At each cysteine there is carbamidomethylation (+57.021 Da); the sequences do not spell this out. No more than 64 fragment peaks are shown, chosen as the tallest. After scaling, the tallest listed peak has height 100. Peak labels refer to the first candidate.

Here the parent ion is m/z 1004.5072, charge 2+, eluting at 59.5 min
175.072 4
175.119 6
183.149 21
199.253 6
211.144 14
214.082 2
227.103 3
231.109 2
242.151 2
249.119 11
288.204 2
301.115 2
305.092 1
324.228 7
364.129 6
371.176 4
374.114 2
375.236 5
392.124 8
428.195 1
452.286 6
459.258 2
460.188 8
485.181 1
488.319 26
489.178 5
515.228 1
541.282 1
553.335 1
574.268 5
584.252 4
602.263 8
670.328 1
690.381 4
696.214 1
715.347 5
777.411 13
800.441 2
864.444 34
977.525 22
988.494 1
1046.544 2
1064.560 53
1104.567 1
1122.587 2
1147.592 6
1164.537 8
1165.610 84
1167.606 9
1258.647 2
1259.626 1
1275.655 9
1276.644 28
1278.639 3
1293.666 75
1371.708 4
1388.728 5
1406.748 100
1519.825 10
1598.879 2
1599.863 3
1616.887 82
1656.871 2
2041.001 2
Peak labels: 175.119 y_1 | 288.204 y_2 | 375.236 y_3 | 488.319 y_4 | 690.381 y_6 | 777.411 y_7 | 864.444 y_8 | 977.525 y_9 | 1064.560 y_10 | 1165.610 y_11 | 1293.666 y_12 | 1406.748 y_13 | 1519.825 y_14 | 1616.887 y_15 | 175.072 b_2 | 392.124 b_4 | 489.178 b_5 | 602.263 b_6 | 715.347 b_7 | 1046.544 y_10-H2O | 1147.592 y_11-H2O | 1275.655 y_12-H2O | 1276.644 y_12-NH3 | 1388.728 y_13-H2O | 1598.879 y_15-H2O | 1599.863 y_15-NH3 | 800.441 y_15-NH3++ | 214.082 b_3-H2O | 374.114 b_4-H2O | 584.252 b_6-H2O | 364.129 a_4 | 574.268 a_6 | 183.149 internal PI-CO | 211.144 internal PI | 242.151 internal LQ | 305.092 internal SGC | 324.228 internal PIL | 371.176 internal CPI | 428.195 internal GCPI | 452.286 internal PILQ | 553.335 internal PILQT
Suggested sequence: SSGCPILQTSLSSSDLSLR
Estimated probability: 99%
PTMs: only the fixed ones; Precursor error: +2.8 ppm; Matched intensity: 90%; Bonds covered: 15 of 18; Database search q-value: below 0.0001; From protein: HPr kinase/phosphorylase (hprK, A0AAE6ITZ5); Residues whose order the peaks leave open: G3-C4, S14-D15

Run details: The sample: organism: Treponema phagedenis; material: cell pellet. Peptides were generated by digestion with trypsin. Analysis was carried out on Q Exactive.